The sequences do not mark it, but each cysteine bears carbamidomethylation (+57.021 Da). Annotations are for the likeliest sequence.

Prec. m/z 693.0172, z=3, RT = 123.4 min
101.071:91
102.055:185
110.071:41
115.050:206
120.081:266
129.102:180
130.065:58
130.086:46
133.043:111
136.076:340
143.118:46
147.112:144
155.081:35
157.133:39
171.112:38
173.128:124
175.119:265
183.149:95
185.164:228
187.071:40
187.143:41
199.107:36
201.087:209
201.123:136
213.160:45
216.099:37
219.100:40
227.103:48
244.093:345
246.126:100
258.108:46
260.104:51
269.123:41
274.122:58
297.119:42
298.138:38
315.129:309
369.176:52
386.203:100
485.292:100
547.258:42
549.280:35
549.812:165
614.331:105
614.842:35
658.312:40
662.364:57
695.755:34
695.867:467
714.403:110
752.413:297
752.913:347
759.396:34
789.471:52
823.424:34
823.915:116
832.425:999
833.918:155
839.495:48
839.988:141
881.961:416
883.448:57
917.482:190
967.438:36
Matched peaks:
E immonium	102.06
b2	115.05
C(cam) immonium	133.04
Y immonium	136.08
int AV-CO	143.12
int AV	171.11
y1	175.12
int GE	187.07
int EP-CO	199.11
int EA	201.09
a3	216.10
int EP	227.10
b3	244.09
int CL-CO	246.13
int GEA	258.11
int VC	260.10
int CL	274.12
b4-H2O	297.12
b4	315.13
y8^2	485.29
y9^2	549.81
y10^2	614.33
y11^2	695.87
y12^2	752.41
y12^2 13C	752.91
y13-H2O^2	823.42
y13-NH3^2	823.92
y13^2	832.43
y14^2	881.96
y15^2	917.48
Peptide call: GGEAVCLYEEPVSELLRR
Chance of being right: 99%
Precursor error: -0.6 ppm | Taxon: Homo sapiens | Measured neutral mass: 2076.030 Da | Order not fixed by the main ion series: P11-R17

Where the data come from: Taxonomy: Homo sapiens. Sample details: strain: primary erythroid progenitor (CFU-E) cells; material: whole cell lysate; clinical group: healthy donor; treatment: unstimulated, growth factor deprived; method: label-free LC-MS/MS, Q Exactive. Enzyme used for proteolysis: trypsin. The spectra were recorded with HCD fragmentation.